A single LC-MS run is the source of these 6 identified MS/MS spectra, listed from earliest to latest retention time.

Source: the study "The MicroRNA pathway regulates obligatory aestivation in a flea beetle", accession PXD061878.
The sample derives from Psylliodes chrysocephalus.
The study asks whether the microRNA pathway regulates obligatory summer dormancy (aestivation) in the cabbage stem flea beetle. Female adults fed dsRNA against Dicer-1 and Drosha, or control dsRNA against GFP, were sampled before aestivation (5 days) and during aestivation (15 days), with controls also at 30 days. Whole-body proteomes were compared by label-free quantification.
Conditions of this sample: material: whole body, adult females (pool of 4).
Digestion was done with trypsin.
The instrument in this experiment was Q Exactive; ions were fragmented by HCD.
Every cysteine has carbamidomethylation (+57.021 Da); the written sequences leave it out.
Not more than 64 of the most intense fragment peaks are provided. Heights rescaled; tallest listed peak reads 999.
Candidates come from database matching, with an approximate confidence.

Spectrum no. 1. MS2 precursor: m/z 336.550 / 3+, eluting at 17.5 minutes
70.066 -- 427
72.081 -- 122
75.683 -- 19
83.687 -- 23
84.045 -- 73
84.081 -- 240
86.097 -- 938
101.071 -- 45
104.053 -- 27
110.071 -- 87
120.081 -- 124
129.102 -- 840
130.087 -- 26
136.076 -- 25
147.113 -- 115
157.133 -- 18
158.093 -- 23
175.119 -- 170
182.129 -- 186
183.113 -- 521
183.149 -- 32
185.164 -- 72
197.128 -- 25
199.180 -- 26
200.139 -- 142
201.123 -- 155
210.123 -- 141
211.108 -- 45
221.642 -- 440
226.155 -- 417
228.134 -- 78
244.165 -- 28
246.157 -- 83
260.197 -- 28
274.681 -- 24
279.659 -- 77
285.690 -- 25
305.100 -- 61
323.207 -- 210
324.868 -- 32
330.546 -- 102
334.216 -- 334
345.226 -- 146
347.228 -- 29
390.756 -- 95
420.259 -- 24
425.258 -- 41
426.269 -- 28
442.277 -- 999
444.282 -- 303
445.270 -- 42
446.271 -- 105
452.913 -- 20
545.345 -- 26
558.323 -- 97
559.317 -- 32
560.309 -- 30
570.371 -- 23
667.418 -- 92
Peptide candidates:
1. QVIPKPVAR (confidence 99%)
Molecular formula: C46H82N14O11
Intensity explained: 63%
Bond coverage: 7 of 8
Species: Psylliodes chrysocephalus
Order taken from the database: Q1-V2
Peak assignments: immonium P (70.066) | immonium V (72.081) | immonium Q-NH3 (84.045) | immonium K-NH3 (84.081) | immonium L/I (86.097) | a1 (101.071) | y1-NH3 (158.093) | y1 (175.119) | internal PV (197.128) | a2 (200.139) | b2-H2O (210.123) | b2-NH3 (211.108) | y4++ (221.642) | internal PK (226.155) | b2 (228.134) | y2 (246.157) | b5-H2O++ (274.681) | y5++ (285.690) | b3-H2O (323.207) | precursor-H2O+++ (330.546) | y6++ (334.216) | y3 (345.226) | y7++ (390.756) | b4-H2O (420.259) | y4 (442.277) | y5 (570.371) | y6 (667.418)

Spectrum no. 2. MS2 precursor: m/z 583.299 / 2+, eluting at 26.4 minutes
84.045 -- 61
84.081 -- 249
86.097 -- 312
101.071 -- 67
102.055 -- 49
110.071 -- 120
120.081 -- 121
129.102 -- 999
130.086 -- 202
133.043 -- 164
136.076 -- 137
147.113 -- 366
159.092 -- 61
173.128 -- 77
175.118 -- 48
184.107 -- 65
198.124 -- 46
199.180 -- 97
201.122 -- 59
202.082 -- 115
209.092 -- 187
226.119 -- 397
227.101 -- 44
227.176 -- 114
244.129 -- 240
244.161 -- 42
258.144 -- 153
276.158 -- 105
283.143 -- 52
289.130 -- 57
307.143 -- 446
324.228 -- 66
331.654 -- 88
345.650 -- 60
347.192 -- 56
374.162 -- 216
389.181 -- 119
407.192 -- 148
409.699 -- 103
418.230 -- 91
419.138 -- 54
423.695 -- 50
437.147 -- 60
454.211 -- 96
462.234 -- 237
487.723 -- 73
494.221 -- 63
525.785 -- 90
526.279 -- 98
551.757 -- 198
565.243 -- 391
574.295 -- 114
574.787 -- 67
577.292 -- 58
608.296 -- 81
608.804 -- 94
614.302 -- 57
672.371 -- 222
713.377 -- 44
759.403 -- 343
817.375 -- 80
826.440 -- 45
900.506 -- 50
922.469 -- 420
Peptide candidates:
1. DKYSPIWEK (confidence 99%)
Molecular formula: C55H80N12O16
Intensity explained: 56%
Bond coverage: 7 of 8
Species: Psylliodes chrysocephalus
Order taken from the database: P5-I6
Peak assignments: immonium E-H2O (84.045) | immonium K-NH3 (84.081) | immonium L/I (86.097) | immonium E (102.055) | y1-H2O (129.102) | y1-NH3 (130.086) | immonium Y (136.076) | y1 (147.113) | immonium W (159.092) | b2-H2O (226.119) | b2-NH3 (227.101) | b2 (244.129) | y2-H2O (258.144) | y2 (276.158) | b3-H2O (389.181) | b3 (407.192) | y3 (462.234) | b4 (494.221) | y8++ (525.785) | precursor-H2O++ (574.295) | precursor-NH3++ (574.787) | y5 (672.371) | y6 (759.403) | y7 (922.469)

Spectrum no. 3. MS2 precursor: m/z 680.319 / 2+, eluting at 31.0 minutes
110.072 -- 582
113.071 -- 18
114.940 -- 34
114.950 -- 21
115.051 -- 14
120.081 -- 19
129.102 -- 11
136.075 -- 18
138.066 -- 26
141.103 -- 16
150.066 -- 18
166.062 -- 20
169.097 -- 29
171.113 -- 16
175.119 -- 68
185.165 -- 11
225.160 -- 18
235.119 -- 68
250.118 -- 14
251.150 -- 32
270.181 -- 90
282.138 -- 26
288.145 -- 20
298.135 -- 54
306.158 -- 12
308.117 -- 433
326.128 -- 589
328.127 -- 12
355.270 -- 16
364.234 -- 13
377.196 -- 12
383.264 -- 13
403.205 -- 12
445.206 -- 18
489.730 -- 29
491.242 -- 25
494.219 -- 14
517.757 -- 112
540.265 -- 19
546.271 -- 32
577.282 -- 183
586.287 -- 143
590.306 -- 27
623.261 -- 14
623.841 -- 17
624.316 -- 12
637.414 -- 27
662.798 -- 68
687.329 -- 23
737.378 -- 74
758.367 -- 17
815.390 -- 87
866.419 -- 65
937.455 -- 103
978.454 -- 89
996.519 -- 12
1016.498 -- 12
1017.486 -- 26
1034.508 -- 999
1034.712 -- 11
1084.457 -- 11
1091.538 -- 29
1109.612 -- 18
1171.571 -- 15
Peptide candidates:
1. GMHPAEFVNAMR (confidence 99%)
Molecular formula: C58H90N18O16S2
Intensity explained: 79%
Bond coverage: 10 of 11
Species: Psylliodes chrysocephalus
Order taken from the database: G1-M2
Peak assignments: immonium H (110.072) | immonium F (120.081) | internal PA-CO (141.103) | internal PA (169.097) | y1 (175.119) | internal HP (235.119) | a3 (298.135) | y2 (306.158) | b3-H2O (308.117) | b3 (326.128) | y3 (377.196) | internal PAEF (445.206) | y4 (491.242) | b5 (494.219) | y9++ (517.757) | y10-H2O++ (577.282) | y10++ (586.287) | y5 (590.306) | b6 (623.261) | y6 (737.378) | y7 (866.419) | y8 (937.455) | y9-H2O (1016.498) | y9-NH3 (1017.486) | y9 (1034.508) | y10 (1171.571)

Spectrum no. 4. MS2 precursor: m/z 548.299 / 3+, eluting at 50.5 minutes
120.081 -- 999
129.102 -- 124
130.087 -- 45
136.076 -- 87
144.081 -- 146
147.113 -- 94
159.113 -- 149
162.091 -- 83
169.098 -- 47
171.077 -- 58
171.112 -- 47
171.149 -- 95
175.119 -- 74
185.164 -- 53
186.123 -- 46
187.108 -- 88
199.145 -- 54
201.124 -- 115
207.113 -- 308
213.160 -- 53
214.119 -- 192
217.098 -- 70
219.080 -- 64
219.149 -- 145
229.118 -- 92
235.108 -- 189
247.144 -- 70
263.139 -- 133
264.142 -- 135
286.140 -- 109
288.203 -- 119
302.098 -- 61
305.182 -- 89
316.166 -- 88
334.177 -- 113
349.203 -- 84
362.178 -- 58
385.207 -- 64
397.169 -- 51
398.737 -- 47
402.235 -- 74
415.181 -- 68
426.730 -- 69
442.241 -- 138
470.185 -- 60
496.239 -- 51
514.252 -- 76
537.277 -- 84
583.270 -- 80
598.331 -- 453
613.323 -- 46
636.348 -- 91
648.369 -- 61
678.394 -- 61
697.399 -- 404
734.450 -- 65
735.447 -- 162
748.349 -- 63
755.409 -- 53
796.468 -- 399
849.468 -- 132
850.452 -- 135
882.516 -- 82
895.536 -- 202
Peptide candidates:
1. FSVEDGLVVVGVHSAK (confidence 99%)
Molecular formula: C74H119N19O23
Intensity explained: 64%
Bond coverage: 9 of 15
Species: Psylliodes chrysocephalus
Order taken from the database: F1-S2, E4-L7, G11-V12, S14-A15
Peak assignments: immonium F (120.081) | y1-H2O (129.102) | y1-NH3 (130.087) | y1 (147.113) | internal SV-CO (159.113) | internal SV-H2O (169.098) | internal GL (171.112) | internal VV-CO (171.149) | internal LV-CO (185.164) | internal SV (187.108) | internal VV (199.145) | y2-NH3 (201.124) | a2 (207.113) | internal LV (213.160) | b2-H2O (217.098) | internal VE (229.118) | b2 (235.108) | internal DGL (286.140) | internal EDG (302.098) | y3 (305.182) | b3-H2O (316.166) | b3 (334.177) | y7++ (349.203) | internal DGLV (385.207) | y8++ (398.737) | internal EDGL (415.181) | y4 (442.241) | y6 (598.331) | y7 (697.399) | b7 (748.349) | y8 (796.468) | y9 (895.536)

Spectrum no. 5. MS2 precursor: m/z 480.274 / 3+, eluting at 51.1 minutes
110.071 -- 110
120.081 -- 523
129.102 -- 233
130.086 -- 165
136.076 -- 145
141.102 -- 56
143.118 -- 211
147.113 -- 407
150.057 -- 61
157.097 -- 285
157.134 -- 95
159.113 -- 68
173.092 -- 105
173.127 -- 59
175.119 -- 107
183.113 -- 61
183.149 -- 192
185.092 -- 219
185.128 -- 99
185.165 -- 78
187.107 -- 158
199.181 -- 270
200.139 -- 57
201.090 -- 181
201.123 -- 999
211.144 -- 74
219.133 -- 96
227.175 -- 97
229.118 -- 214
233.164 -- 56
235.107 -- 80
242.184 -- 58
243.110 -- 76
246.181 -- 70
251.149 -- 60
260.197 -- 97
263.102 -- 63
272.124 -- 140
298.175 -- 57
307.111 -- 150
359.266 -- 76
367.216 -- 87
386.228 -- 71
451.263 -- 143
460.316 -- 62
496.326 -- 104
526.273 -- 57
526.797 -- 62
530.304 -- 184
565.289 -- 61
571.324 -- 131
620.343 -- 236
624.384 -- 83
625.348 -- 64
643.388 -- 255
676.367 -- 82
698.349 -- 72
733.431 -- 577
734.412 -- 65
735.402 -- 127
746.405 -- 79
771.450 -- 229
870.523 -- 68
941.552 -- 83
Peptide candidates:
1. SPIAEAVFQHLVK (confidence 99%)
Molecular formula: C67H107N17O18
Intensity explained: 35%
Bond coverage: 11 of 12
Species: Psylliodes chrysocephalus
Order taken from the database: A4-E5
Peak assignments: immonium H (110.071) | immonium F (120.081) | y1-H2O (129.102) | y1-NH3 (130.086) | y1 (147.113) | a2 (157.097) | b2 (185.092) | y2 (246.181) | internal AEA (272.124) | b3 (298.175) | y3 (359.266) | y6++ (386.228) | y12+++ (451.263) | y4 (496.326) | internal FQHL (526.273) | y9-H2O++ (526.797) | y10++ (571.324) | y5 (624.384) | y6 (771.450) | y7 (870.523) | y8 (941.552)

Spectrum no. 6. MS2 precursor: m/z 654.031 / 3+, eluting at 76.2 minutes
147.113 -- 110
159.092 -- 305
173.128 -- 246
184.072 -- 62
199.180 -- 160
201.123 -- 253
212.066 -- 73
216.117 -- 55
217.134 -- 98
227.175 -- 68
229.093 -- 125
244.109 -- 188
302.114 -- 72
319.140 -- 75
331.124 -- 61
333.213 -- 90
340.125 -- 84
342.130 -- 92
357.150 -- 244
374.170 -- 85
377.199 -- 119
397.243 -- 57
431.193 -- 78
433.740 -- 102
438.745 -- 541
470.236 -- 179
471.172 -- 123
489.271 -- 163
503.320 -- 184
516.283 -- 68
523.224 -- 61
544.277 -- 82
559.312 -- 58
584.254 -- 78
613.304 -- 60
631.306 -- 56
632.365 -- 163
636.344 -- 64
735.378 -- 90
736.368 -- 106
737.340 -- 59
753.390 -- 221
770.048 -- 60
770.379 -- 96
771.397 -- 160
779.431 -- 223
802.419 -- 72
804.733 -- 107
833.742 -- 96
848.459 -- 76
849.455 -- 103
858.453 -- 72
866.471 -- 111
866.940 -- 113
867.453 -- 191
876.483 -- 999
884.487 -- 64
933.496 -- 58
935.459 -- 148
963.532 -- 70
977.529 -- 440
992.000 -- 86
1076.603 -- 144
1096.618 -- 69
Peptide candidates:
1. NNQISLTLVTPFEGLSVK (confidence 99%)
Molecular formula: C88H146N22O28
Intensity explained: 60%
Bond coverage: 12 of 17
Species: Psylliodes chrysocephalus
Order taken from the database: S5-T7, G14-L15, S16-V17
Peak assignments: y1 (147.113) | internal IS-CO (173.128) | internal IS (201.123) | b2-NH3 (212.066) | b2 (229.093) | y3 (333.213) | b3-NH3 (340.125) | b3 (357.150) | internal PFE (374.170) | internal PFEG (431.193) | y8++ (438.745) | b4 (470.236) | y9++ (489.271) | y5 (503.320) | internal PFEGL (544.277) | internal PFEGLS (631.306) | y6 (632.365) | b7-H2O (753.390) | b7 (771.397) | y7 (779.431) | b8-H2O (866.471) | b8-NH3 (867.453) | y8 (876.483) | b8 (884.487) | y9 (977.529) | y10 (1076.603)